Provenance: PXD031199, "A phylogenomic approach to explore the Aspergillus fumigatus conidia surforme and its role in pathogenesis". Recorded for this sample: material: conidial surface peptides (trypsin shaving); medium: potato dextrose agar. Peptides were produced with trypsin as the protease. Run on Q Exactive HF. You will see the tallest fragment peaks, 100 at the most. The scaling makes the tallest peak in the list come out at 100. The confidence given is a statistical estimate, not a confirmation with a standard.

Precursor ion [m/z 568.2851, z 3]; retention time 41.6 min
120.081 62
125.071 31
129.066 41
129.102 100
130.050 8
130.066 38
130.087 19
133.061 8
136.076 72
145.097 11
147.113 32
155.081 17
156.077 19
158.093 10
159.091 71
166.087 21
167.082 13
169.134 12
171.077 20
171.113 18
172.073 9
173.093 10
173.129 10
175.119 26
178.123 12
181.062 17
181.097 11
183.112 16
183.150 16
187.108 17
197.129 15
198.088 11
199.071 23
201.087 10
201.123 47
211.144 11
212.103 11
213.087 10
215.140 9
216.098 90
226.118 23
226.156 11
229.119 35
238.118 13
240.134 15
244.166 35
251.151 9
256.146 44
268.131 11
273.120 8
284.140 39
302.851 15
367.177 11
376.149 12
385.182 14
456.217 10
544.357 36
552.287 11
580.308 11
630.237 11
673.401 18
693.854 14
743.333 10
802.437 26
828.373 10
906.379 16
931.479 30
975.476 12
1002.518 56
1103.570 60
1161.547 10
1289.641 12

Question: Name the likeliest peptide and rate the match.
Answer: {"TNTPWTAEEEQRLK": "99%"}

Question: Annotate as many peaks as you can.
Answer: 147.113 [y1 +K], 544.357 [y4 +QRL], 673.401 [y5 +E], 802.437 [y6 +E], 931.479 [y7 +E], 1002.518 [y8 +A], 1103.570 [y9 +T], 552.287 [y9^2], 1289.641 [y10 +W], 693.854 [y11^2 +P], 216.098 [b2 +TN], 129.102 [y1-H2O], 130.087 [y1-NH3], 198.088 [b2-H2O], 199.071 [b2-NH3], 159.091 [imm(W)]

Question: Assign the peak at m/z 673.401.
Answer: Identity of m/z 673.401: y5 - the last 5 residues (EQRLK), charge 1+.

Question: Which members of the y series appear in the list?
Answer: y1, y4, y5, y6, y7, y8, y9, y10 and y11.

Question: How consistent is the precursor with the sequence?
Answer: Taking 568.2847 as the calculated m/z, the error equals +0.7 ppm.